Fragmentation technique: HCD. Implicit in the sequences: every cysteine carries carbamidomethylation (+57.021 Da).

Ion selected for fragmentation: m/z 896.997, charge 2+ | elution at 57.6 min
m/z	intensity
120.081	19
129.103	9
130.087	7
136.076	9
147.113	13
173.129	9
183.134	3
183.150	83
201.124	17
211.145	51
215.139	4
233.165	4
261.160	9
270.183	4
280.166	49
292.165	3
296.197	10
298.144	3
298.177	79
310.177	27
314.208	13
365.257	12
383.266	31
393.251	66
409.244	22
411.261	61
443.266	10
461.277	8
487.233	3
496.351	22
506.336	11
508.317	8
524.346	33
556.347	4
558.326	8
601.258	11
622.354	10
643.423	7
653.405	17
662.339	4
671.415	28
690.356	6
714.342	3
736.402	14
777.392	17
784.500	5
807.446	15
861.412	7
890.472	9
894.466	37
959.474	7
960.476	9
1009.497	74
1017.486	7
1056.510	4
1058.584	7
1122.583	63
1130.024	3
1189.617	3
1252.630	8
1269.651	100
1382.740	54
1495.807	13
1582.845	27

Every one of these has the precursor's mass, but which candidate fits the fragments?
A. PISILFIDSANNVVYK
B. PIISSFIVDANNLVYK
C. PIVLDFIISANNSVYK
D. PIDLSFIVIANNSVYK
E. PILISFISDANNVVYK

Candidate A. Ion matches (b and y): 20 for A, 7 for B, 5 for C, 5 for D and 15 for E.

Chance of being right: 0.99
Interpreted peaks:
147.113  y1
310.177  y2
409.244  y3
508.317  y4
622.354  y5
736.402  y6
807.446  y7
894.466  y8
1009.497  y9
1122.583  y10
1269.651  y11
1382.740  y12
1495.807  y13
1582.845  y14
211.145  b2
298.177  b3
411.261  b4
524.346  b5
671.415  b6
784.500  b7
129.103  y1-18
130.087  y1-17
292.165  y2-18
1252.630  y11-17
280.166  b3-18
393.251  b4-18
506.336  b5-18
653.405  b6-18
183.150  a2
270.183  a3
383.266  a4
496.351  a5
643.423  a6
173.129  int. IS-28
201.124  int. IS
233.165  int. LF-28
261.160  int. LF
296.197  int. ISI-18
314.208  int. ISI
461.277  int. SILF
120.081  immonium F
136.076  immonium Y